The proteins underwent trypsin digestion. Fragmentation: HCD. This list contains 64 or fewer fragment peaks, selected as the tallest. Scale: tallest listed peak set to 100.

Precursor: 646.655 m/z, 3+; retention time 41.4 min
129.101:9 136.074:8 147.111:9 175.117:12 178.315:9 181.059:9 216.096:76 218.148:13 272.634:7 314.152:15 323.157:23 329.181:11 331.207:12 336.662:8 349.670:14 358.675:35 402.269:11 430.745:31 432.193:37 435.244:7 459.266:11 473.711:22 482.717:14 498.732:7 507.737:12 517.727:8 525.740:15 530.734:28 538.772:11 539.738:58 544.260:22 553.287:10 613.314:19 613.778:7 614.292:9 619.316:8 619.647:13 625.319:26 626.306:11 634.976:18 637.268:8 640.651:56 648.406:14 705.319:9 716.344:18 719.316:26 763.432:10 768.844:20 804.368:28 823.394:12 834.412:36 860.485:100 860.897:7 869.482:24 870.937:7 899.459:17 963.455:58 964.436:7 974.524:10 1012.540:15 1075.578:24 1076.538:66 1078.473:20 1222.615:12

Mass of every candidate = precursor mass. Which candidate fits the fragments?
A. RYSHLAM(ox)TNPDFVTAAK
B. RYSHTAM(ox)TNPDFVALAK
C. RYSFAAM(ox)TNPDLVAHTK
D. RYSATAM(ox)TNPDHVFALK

(B)

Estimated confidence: 0.99
Labelled peaks:
y8 860.485
internal TN 216.096
b9++ 539.738
p-H2O+++ 640.651
b7++ 432.193
b6++ 358.675
y8++ 430.745
b14++ 804.368
b9-H2O++ 530.734
p-CH4SO+++ 625.319
b12++ 719.316
y10 1075.578
b5++ 323.157
b4 544.260
b8-H2O++ 473.711
b9 1078.473
b13++ 768.844
b6 716.344
b5-H2O++ 314.152
b6-H2O++ 349.670
b8++ 482.717
y6 648.406
y2 218.148
y11 1222.615
y4 402.269
y9 974.524
y7 763.432
y1-H2O 129.101
y1 147.111
b11-NH3++ 637.268
immonium Y 136.074
b15++ 860.897
b4++ 272.634
b8 964.436